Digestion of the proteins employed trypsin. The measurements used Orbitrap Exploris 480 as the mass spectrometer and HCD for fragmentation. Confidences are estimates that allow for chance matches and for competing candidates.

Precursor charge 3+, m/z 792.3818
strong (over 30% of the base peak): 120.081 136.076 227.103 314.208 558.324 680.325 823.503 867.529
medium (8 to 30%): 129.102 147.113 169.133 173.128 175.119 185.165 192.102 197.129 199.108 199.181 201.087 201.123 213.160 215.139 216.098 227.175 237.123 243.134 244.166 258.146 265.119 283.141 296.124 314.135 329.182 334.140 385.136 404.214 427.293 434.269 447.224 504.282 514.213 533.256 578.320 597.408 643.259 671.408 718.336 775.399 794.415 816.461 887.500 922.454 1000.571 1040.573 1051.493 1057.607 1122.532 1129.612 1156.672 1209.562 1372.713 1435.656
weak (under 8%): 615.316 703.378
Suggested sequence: YTSLINTFPESAEELFEGAEK
Confidence: firm
PTMs: none; Precursor mass error: +0.8 ppm; Share of listed intensity explained: 45%; Cleavages seen: 11 of 20; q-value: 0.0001; Order not fixed by the main ion series: Y1-T2, S3-I5, N6-F8, P9-E10, E14-L15, G18-E20
Peak assignments:
120.081 imm. F
129.102 y1-18
136.076 imm. Y
147.113 y1
237.123 a2
258.146 y2-18
265.119 b2
296.124 internal PES-18
314.135 internal PES
314.208 internal SLI
329.182 y3-18
334.140 b3-18
404.214 y4
447.224 b4-18
514.213 internal PESAE
533.256 y5
578.320 b5
643.259 internal PESAEE
680.325 y6
718.336 y13^2
775.399 b7-18
922.454 y8
1051.493 y9
1122.532 y10
1209.562 y11
1435.656 y13